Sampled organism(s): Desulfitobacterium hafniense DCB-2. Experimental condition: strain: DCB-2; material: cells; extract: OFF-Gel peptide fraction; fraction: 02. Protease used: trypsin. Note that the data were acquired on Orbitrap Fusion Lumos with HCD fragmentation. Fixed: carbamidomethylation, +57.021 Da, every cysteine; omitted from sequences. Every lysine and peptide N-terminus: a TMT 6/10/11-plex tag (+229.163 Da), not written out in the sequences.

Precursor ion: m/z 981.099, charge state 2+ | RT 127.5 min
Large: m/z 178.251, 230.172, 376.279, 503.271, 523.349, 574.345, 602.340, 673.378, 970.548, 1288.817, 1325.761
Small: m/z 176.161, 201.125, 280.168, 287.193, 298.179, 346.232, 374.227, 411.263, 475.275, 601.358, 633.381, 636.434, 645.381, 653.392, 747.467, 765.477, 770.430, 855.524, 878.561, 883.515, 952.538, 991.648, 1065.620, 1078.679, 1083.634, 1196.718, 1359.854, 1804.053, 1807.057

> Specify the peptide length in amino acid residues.
It has 14 residues.

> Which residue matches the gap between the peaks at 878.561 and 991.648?
The spacing of 113.087 matches leucine or isoleucine (L/I), whose residue mass is 113.084.

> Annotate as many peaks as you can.
376.279 (y1), 523.349 (y2), 636.434 (y3), 765.477 (y4), 878.561 (y5), 991.648 (y6), 1078.679 (y7), 1288.817 (y9), 1359.854 (y10), 287.193 (b1), 374.227 (b2), 503.271 (b3), 602.340 (b4), 673.378 (b5), 770.430 (b6), 883.515 (b7), 970.548 (b8), 1083.634 (b9), 1196.718 (b10), 1325.761 (b11), 747.467 (y4-H2O), 952.538 (b8-H2O), 1065.620 (b9-H2O), 346.232 (a2), 475.275 (a3), 574.345 (a4), 645.381 (a5), 855.524 (a7), 201.125 (internal-LS), 280.168 (internal-PLS-H2O), 298.179 (internal-PLS), 411.263 (internal-PLSL), 653.392 (internal-PLSLIE), 230.172 (tag ion)

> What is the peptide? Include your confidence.
GSEVAPLSLIELFK 99%

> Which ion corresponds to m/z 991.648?
The m/z 991.648 peak is y6, meaning the last 6 residues (LIELFK), charge 1+.